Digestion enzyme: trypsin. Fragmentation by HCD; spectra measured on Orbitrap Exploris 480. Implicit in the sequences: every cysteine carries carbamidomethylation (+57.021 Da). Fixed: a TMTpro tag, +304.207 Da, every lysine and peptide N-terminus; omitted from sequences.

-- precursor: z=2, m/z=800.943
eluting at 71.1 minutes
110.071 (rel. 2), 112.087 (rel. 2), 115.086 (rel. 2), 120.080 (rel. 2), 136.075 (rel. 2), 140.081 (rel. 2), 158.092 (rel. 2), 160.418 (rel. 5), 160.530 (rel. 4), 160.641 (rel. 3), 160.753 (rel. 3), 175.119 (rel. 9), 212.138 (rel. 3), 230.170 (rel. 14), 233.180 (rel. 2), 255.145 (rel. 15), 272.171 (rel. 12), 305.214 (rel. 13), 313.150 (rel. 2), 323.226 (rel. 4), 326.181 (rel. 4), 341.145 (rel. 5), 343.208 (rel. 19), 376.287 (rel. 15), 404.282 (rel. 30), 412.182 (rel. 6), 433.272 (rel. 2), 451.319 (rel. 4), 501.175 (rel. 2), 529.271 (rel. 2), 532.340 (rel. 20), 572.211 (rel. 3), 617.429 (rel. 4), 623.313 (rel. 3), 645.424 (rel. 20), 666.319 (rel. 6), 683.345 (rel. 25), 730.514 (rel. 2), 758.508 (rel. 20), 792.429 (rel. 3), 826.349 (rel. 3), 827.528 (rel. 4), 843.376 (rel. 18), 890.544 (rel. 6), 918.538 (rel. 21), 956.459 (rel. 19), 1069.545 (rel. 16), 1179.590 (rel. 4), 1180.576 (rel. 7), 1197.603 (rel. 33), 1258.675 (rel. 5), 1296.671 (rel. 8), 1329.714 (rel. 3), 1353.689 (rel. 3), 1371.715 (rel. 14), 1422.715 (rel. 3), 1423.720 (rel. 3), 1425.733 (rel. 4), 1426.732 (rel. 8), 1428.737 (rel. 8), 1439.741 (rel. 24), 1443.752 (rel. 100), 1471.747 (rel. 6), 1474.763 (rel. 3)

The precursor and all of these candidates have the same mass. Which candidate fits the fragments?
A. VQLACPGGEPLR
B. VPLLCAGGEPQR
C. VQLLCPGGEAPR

Option C. Matching the b and y ions to the spectrum gives 7 for A, 4 for B and 16 for C.

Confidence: almost certain
Fragment ions:
y1: 175.12
y2: 272.17
y3: 343.21
y5: 529.27
y7: 683.35
y8: 843.38
y9: 956.46
y10: 1069.55
y11: 1197.60
b1: 404.28
b2: 532.34
b3: 645.42
b4: 758.51
b5: 918.54
b9: 1258.68
b10: 1329.71
y1-17: 158.09
y2-17: 255.15
y3-17: 326.18
y7-17: 666.32
y8-17: 826.35
y11-18: 1179.59
y11-17: 1180.58
a1: 376.29
a3: 617.43
a4: 730.51
a5: 890.54
prec-17^2: 792.43
internal-PGGE: 341.15
internal-PGGEA: 412.18
immonium R-17: 112.09
tag ion: 305.21